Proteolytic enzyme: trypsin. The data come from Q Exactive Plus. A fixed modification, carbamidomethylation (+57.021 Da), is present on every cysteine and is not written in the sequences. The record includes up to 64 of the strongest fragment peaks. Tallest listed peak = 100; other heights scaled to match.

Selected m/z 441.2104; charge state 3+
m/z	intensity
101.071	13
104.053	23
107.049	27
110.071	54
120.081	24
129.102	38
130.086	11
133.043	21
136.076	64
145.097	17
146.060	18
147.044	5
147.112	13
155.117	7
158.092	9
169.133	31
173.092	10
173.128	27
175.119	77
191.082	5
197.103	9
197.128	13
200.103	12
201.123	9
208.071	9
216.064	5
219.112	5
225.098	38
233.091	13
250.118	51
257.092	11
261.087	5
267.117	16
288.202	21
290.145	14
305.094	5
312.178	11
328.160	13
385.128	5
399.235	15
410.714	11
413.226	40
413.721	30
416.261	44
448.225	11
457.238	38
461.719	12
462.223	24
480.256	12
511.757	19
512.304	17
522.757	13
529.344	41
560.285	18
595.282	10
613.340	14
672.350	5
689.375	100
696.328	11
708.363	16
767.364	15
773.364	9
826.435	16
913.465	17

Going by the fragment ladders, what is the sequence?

The precursor ion (m/z 441.2104, charge 3+) has a neutral mass of 1320.609 Da.

With water plus a proton (19.018) as the starting point, the y ladder from the C-terminus reads:
y1 175.119: +156.101 = R
y2 288.202: +113.083 = L/I
y3 416.261: +128.059 = Q
y4 529.344: +113.083 = L/I
y5 689.375: +160.031 = C(+57.02)
y6 826.435: +137.060 = H
y7 913.465: +87.030 = S
From the final y ion to the full peptide (MH+): 408.15 = a stretch that the mass alone does not identify

So far the sequence reads <408.15>SHCLQLR, with masses in place of the unread parts. L stands for leucine or isoleucine, which have the same mass.

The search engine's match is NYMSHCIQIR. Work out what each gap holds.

408.15: NYM, 408.147 by calculation
Whole peptide: calculated 1320.607 Da, measured 1320.609.

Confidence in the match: high, 99%
Peak assignments:
175.119 → y1 +R
288.202 → y2 +I
416.261 → y3 +Q
529.344 → y4 +I
689.375 → y5 +C
826.435 → y6 +H
413.721 → y6++
913.465 → y7 +S
457.238 → y7++
522.757 → y8++ +M
158.092 → y1-NH3
399.235 → y3-NH3
672.350 → y5-NH3
595.282 → y9-H2O++
261.087 → b2-NH3
250.118 → a2
197.103 → int SH-CO
225.098 → int SH
385.128 → int SHC
101.071 → Imm-Q
104.053 → Imm-M
110.071 → Imm-H
133.043 → Imm-C(cam)
136.076 → Imm-Y